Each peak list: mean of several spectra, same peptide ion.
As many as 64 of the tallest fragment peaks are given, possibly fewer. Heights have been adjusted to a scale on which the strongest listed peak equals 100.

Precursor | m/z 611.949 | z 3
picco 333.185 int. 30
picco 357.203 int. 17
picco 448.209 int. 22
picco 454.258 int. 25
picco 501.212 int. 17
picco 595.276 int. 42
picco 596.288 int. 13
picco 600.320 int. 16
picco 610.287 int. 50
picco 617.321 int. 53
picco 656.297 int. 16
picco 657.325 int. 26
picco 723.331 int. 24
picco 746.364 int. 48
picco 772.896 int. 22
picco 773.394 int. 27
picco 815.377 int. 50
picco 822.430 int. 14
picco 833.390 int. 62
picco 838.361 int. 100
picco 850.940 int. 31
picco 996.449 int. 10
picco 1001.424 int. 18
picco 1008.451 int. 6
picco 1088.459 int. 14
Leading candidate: KIDPYESYN(deam)QFDWK (95%)
Chemical formula: C86H116N18O27
Bonds covered: 10 of 13
Source protein: NAD(P)H-quinone oxidoreductase subunit H, chloroplastic (ndhH, P25709)
Location: 235-248
Protein's organism: Zea mays
Residues the ladder does not order: K1-D3, W13-K14
Fragment ions: y_2 333.185, b_3 357.203, y_3 448.209, b_4 454.258, y_7²⁺ 501.212, y_4 595.276, y_4 13C 596.288, b_5 617.321, y_5 723.331, b_6 746.364, b_7-H2O 815.377, b_7 833.390, y_6 838.361, b_8 996.449, y_7 1001.424, y_8 1088.459

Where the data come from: Sample organism: Zea mays. The peptide ions were fragmented by CID.